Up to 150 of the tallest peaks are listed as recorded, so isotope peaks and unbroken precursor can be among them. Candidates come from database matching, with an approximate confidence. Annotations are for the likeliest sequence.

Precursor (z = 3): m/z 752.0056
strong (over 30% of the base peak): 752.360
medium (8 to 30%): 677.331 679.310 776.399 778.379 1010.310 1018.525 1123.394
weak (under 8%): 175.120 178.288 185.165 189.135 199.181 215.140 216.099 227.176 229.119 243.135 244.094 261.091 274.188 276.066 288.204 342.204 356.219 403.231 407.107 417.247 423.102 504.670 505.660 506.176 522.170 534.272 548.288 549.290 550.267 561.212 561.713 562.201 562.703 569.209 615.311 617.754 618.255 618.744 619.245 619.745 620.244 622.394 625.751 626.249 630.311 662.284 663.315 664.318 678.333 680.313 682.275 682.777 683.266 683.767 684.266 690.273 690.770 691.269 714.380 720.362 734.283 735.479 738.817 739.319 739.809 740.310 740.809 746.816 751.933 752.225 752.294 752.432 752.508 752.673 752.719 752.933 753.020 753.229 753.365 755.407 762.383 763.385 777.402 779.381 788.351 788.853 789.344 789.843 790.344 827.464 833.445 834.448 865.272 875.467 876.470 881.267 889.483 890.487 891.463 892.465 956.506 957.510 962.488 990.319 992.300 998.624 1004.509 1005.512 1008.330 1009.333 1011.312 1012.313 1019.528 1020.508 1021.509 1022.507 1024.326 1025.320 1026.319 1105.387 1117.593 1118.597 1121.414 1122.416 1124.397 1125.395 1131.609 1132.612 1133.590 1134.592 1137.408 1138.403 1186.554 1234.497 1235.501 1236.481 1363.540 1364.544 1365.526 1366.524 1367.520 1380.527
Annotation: 175.120 y1, 274.188 y2, 276.066 b2, 342.204 internal ELV, 356.219 internal LLE, 403.231 y3, 407.107 b3, 506.176 b4, 550.267 y4, 615.311 y5-CH4SO, 662.284 y5-NH3, 679.310 y5, 680.313 y5+i, 714.380 y6-CH4SO, 778.379 y6, 779.381 y6+i, 827.464 y7-CH4SO, 865.272 b7, 891.463 y7, 892.465 y7+i, 956.506 y8-CH4SO, 957.510 y8-CH4SO+i, 990.319 b8-H2O, 1008.330 b8, 1009.333 b8+i, 1020.508 y8, 1021.509 y8+i, 1022.507 y8+2i, 1121.414 b9, 1122.416 b9+i, 1133.590 y9, 1134.592 y9+i, 1234.497 b10, 1235.501 b10+i, 1363.540 b11, 1364.544 b11+i
Candidates, best first:
  C[+57.0215]DMVDDEE[+14.0157]LLELVEM[+15.9949]EVR - leaning

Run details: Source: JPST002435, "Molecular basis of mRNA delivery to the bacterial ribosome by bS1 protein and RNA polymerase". Source organism: Escherichia coli. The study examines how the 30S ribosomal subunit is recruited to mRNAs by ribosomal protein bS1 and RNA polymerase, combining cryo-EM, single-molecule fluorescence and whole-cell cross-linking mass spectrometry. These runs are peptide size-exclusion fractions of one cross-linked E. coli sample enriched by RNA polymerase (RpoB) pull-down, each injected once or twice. Sample conditions: fraction: peptide SEC fraction 8. Protease used: trypsin. Data were collected with HCD fragmentation on Orbitrap Fusion Lumos.